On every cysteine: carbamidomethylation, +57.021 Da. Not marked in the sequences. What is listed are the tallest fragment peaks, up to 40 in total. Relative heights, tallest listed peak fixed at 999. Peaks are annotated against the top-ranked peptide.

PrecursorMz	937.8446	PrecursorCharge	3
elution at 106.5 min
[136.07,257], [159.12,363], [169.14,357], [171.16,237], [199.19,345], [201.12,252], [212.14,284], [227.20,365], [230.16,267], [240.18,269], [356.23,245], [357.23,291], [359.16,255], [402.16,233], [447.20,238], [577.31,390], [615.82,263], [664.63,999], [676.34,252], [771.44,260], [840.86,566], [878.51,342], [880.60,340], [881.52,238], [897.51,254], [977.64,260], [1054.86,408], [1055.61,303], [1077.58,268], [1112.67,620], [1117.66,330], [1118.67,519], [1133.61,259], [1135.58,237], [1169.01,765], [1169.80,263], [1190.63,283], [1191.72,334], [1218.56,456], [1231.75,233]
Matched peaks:
m/z 878.51: y8
m/z 977.64: y9
m/z 1133.61: y11
m/z 615.82: y12(2+)
m/z 664.63: y13(2+)
m/z 840.86: y16(2+)
m/z 897.51: y17(2+)
m/z 1054.86: y19(2+)
m/z 1169.01: y21(2+)
m/z 1218.56: y22(2+)
m/z 230.16: b3
m/z 212.14: b3-H2O
m/z 359.16: b4-H2O
m/z 676.34: a7
m/z 136.07: immonium Y
m/z 159.12: immonium W
Ranking:
#1 GATFVLDEWLRPVPPGVVGELYLAGR - 0.90
Molecular formula: C132H203N33O35
Explained intensity: 46%
Bond coverage: 11 of 25
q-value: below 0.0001
Protein: Linear gramicidin synthetase subunit D (mps2, Q3L891)
Species: Mycolicibacterium smegmatis

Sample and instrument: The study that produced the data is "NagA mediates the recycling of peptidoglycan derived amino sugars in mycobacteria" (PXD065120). The sample derives from Mycolicibacterium smegmatis. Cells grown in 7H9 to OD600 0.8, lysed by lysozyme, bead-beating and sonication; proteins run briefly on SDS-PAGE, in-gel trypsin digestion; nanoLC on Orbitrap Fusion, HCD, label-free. Experimental condition: material: whole cells; medium: Middlebrook 7H9; time: mid-exponential phase (OD600 0.8); genotype: wild type. For digestion, trypsin was used. The data come from Orbitrap Fusion. Expect fragment mass errors of up to 0.5 m/z.